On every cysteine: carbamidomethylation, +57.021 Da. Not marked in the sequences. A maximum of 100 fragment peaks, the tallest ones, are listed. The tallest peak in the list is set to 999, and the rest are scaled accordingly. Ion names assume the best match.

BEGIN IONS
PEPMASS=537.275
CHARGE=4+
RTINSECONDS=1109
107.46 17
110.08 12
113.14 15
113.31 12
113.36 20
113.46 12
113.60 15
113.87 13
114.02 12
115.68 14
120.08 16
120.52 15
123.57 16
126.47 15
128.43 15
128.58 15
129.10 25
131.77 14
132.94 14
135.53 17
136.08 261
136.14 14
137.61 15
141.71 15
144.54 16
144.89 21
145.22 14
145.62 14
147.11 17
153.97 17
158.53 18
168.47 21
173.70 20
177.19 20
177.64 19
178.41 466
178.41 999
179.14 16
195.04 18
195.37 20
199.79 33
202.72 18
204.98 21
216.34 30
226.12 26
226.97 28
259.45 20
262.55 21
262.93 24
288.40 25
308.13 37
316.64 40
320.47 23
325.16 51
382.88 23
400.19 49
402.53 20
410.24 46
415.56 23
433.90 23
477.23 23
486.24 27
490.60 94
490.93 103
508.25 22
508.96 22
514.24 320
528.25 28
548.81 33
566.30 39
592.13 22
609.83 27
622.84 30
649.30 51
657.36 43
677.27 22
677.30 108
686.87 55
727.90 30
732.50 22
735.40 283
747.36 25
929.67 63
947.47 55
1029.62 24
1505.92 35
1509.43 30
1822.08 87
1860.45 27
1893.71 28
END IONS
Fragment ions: 514.24 -> b4+, 735.40 -> y14++, 136.08 -> imm(Y), 677.30 -> b5+, 490.93 -> y14+++ iso1, 490.60 -> y14+++, 947.47 -> y8+, 686.87 -> y13++, 649.30 -> a5+, 400.19 -> b3+, 410.24 -> internal PGAIA, 657.36 -> y6+, 566.30 -> y10++, 622.84 -> y11++, 486.24 -> a4+, 226.12 -> internal PGA, 129.10 -> y1-H2O+, 415.56 -> y11+++, 508.25 -> b9++, 147.11 -> y1+
Best hit: RDQNYPGAIAIHH(ox)PNVAEK
Estimated confidence: 0.35
Other contenders: RDQNYPGAIAIH(ox)HPNVAEK (prob. 0.35); something unlisted (prob. 0.30)

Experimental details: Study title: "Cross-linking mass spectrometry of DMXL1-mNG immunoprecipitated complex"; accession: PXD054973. Species sampled: Homo sapiens. Cross-linking mass spectrometry was used to capture protein interactions within the DMXL1 complex, which relates to V-ATPase. DMXL1 tagged with mNeonGreen was affinity-purified from U2OS cells and the immune complexes were cross-linked on beads with DSSO. Proteolytic enzyme: trypsin. The peptide ions were fragmented by HCD; the mass spectrometer was Orbitrap Fusion Lumos.